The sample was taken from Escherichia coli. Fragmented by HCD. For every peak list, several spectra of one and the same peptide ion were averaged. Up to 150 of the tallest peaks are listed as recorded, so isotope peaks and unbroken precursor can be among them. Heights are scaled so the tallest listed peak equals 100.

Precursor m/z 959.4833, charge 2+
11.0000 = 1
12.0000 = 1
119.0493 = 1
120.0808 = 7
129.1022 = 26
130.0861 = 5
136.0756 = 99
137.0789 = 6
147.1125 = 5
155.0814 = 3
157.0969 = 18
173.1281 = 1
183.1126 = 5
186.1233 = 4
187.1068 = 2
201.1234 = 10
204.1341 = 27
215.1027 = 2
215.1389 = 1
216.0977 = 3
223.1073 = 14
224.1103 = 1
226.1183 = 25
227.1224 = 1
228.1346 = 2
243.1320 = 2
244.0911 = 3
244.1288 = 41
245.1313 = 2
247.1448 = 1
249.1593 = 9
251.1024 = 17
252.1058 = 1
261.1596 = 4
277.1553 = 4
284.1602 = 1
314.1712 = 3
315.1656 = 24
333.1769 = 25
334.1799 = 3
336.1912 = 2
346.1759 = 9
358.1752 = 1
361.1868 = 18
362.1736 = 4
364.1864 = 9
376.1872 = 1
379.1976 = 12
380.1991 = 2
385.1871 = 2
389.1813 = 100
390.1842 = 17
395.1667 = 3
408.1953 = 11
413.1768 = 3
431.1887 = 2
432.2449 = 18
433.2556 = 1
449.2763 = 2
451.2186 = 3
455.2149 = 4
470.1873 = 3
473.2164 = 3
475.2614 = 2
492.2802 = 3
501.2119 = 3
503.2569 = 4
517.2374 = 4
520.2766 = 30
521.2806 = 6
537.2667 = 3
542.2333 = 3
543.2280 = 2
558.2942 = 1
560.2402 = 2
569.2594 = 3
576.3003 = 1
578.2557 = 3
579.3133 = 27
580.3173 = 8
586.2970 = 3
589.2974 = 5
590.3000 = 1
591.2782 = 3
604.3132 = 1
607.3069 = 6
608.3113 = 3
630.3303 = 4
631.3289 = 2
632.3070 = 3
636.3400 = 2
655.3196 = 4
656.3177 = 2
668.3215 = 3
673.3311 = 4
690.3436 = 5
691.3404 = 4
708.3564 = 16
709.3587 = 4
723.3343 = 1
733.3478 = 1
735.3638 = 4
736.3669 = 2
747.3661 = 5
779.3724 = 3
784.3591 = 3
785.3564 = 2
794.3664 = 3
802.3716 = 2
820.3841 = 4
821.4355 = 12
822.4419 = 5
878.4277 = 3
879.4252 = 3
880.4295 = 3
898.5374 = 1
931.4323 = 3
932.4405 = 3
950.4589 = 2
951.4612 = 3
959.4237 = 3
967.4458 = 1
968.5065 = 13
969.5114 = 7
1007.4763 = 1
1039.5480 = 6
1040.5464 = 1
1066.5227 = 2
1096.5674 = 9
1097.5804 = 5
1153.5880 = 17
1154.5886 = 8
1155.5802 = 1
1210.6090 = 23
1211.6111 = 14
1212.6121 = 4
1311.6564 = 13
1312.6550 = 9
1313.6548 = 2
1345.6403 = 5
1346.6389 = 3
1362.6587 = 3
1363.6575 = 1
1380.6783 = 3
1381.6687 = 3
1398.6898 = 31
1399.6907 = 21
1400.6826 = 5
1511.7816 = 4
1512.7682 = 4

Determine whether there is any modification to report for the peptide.
The answer is yes: carbamylation on the N-terminus.

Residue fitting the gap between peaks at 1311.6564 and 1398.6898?
The peaks are 87.0334 apart, matching serine (S) with residue mass 87.0320.

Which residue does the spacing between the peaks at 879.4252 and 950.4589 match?
Here the gap is 71.0337, a match for alanine (A) with its residue mass of 71.0371.

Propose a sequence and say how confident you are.
1. [Carbamyl]-ISYISTGGGAFLEFVEGK, 99%

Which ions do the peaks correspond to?
y1 = 147.1125, y2 = 204.1341, y3 = 333.1769, y4 = 432.2449, y5 = 579.3133, y7 = 821.4355, y8 = 968.5065, y9 = 1039.5480, y10 = 1096.5674, y11 = 1153.5880, y13 = 1311.6564, y14 = 1398.6898, y15 = 1511.7816, b1 = 157.0969, b2 = 244.1288, b4 = 520.2766, b5 = 607.3069, b6 = 708.3564, b9 = 879.4252, b10 = 950.4589, b12 = 1210.6090, y1-NH3 = 130.0861, y2-H2O = 186.1233, y2-NH3 = 187.1068, y3-H2O = 315.1656, y14-H2O = 1380.6783, b2-H2O = 226.1183, b3-H2O = 389.1813, b5-H2O = 589.2974, b6-H2O = 690.3436, b7-H2O = 747.3661, b10-H2O = 932.4405, a1 = 129.1022, a3 = 379.1976, a4 = 492.2802, int(IS-CO) = 173.1281, int(IS-H2O) = 183.1126, int(IS) = 201.1234, int(LE-CO) = 215.1389, int(TGG) = 216.0977, int(SY-CO) = 223.1073, int(LE) = 243.1320, int(FV) = 247.1448, int(YI-CO) = 249.1593, int(SY) = 251.1024, int(FL) = 261.1596, int(YI) = 277.1553, int(SYI-H2O) = 346.1759, int(EFV-H2O) = 358.1752, int(SYI) = 364.1864, int(EFV) = 376.1872, int(SYIS) = 451.2186, int(FLEF) = 537.2667, imm. F = 120.0808, imm. Y = 136.0756, imm. Y isotope = 137.0789, int(SY-CO) isotope = 224.1103, b2-H2O isotope = 227.1224, b2 isotope = 245.1313, int(SY) isotope = 252.1058, y3 isotope = 334.1799, a3 isotope = 380.1991, b3-H2O isotope = 390.1842, y4 isotope = 433.2556, b4 isotope = 521.2806, y5 isotope = 580.3173, b5-H2O isotope = 590.3000, b5 isotope = 608.3113, b6-H2O isotope = 691.3404, b6 isotope = 709.3587, y7 isotope = 822.4419, b9 isotope = 880.4295, b10 isotope = 951.4612, y8 isotope = 969.5114, y9 isotope = 1040.5464, y10 isotope = 1097.5804, y11 isotope = 1154.5886, y11 2nd isotope = 1155.5802, b12 isotope = 1211.6111, b12 2nd isotope = 1212.6121, y13 isotope = 1312.6550, y13 2nd isotope = 1313.6548, y14-H2O isotope = 1381.6687, y14 isotope = 1399.6907, y14 2nd isotope = 1400.6826, y15 isotope = 1512.7682

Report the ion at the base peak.
The identity of the m/z 389.1813 peak is b3-H2O: the first 3 residues (ISY), charge 1+ after loss of water.

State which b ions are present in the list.
b1, b2, b4, b5, b6, b9, b10 and b12.

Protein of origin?
Phosphoglycerate kinase (pgk, P0A799), residues 356 to 373.